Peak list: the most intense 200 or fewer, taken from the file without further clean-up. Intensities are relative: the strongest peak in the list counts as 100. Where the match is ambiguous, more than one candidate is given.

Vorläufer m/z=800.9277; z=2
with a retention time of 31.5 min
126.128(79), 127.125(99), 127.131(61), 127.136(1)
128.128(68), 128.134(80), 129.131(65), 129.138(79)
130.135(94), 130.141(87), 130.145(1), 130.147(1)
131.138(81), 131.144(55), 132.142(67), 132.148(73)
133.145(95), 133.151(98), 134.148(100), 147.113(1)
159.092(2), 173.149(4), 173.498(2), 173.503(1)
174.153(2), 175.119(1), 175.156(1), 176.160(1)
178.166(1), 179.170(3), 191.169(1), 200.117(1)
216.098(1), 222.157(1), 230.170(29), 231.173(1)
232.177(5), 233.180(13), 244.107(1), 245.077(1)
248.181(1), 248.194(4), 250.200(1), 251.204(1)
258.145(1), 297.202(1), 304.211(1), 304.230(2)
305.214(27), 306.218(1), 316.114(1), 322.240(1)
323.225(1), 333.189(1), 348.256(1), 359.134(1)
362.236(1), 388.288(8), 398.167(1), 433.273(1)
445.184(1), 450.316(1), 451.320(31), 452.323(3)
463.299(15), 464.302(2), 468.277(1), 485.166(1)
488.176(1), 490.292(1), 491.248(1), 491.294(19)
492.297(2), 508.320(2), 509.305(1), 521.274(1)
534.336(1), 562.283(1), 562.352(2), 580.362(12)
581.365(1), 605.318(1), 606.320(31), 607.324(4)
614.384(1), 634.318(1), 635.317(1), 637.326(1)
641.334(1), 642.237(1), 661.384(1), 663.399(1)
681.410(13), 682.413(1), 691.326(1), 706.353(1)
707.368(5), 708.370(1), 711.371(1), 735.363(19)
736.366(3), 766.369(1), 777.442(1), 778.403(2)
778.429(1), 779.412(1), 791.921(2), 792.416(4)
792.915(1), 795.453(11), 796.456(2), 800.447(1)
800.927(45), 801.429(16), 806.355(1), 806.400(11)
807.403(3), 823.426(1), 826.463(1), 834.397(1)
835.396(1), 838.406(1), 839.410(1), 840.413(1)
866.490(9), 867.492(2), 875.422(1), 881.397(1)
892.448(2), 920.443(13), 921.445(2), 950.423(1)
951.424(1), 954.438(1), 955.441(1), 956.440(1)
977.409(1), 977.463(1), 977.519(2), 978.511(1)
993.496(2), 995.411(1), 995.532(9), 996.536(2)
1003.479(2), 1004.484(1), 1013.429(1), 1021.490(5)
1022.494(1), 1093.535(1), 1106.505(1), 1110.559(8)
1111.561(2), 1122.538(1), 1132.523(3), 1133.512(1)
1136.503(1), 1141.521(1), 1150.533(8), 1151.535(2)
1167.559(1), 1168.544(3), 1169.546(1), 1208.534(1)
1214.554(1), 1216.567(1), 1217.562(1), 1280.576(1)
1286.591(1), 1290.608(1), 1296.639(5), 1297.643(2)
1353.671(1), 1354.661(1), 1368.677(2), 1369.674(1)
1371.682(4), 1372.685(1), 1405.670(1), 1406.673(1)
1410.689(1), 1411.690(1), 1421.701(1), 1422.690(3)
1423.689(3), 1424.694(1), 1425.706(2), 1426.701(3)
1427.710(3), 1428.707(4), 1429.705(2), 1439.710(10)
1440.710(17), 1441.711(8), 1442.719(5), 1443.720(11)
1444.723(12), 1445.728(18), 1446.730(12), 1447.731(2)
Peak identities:
ion	m/z
reporter	126.128
reporter	127.125
reporter	127.131
reporter	127.136
reporter	128.128
reporter	128.134
reporter	129.131
reporter	129.138
reporter	130.135
reporter	130.141
reporter	130.145
reporter	130.147
reporter	131.138
reporter	131.144
reporter	132.142
reporter	132.148
reporter	133.145
reporter	133.151
reporter	134.148
W immonium	159.092
int NT	216.098
int DE	245.077
tag ion	305.214
tag ion iso1	306.218
int DEA	316.114
y1	451.320
y1 iso1	452.323
a1	463.299
a1 iso1	464.302
b1	491.294
b1 iso1	492.297
y2-H2O	562.352
y2	580.362
y2 iso1	581.365
b2	606.320
b2 iso1	607.324
y3-H2O	663.399
y3	681.410
y3 iso1	682.413
a3	707.368
a3 iso1	708.370
b3	735.363
b3 iso1	736.366
y4-H2O	777.442
a4	778.403
y4-NH3	778.429
a4 iso1	779.412
prec-H2O²⁺	791.921
prec-NH3²⁺	792.416
prec-NH3²⁺ iso1	792.915
y4	795.453
y4 iso1	796.456
prec²⁺	800.927
prec²⁺ iso1	801.429
b4	806.400
b4 iso1	807.403
y5	866.490
y5 iso1	867.492
a5	892.448
b5	920.443
b5 iso1	921.445
y6-H2O	977.519
a6	993.496
y6	995.532
y6 iso1	996.536
b6-H2O	1003.479
b6-H2O iso1	1004.484
b6	1021.490
b6 iso1	1022.494
y7-NH3	1093.535
y7	1110.559
y7 iso1	1111.561
a7	1122.538
b7-H2O	1132.523
b7-NH3	1133.512
b7	1150.533
b7 iso1	1151.535
Ranked matches:
1) [TMTpro]-WDEANTEK[TMTpro], probability 99%
PTMs: a TMTpro tag on the N-terminus and a TMTpro tag on K8; Calculated monoisotopic mass: 1599.8390 Da; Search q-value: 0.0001; Species: Rattus norvegicus; Precursor neutral mass: 1599.841 Da

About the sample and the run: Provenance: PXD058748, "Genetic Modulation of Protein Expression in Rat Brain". organism=Rattus norvegicus. Proteins were subjected to digestion with trypsin. Note that the data were acquired on Orbitrap Fusion with HCD fragmentation.